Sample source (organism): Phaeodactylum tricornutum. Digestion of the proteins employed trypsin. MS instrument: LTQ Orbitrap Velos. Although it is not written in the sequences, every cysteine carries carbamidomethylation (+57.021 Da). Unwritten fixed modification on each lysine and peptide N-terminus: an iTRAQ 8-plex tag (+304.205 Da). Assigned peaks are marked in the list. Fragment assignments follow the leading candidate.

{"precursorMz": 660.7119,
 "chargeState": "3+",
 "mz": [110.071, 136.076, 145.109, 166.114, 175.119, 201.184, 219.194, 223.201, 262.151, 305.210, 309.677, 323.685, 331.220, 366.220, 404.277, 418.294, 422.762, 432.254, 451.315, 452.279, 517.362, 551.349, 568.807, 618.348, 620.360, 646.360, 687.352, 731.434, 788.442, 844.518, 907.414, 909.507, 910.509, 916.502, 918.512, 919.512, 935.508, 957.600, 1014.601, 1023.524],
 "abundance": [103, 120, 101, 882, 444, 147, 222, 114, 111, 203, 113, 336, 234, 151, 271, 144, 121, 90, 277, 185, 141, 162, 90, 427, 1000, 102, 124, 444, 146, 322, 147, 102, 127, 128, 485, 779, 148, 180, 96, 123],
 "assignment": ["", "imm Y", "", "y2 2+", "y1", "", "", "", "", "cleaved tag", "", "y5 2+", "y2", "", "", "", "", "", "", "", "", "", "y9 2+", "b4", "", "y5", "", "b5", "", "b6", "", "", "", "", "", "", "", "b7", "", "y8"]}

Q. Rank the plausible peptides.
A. GAQGILLVYDVTDRR (99%)

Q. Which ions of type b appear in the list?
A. b4, b5, b6 and b7.

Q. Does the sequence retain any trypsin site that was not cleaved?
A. The count is 1, after R14.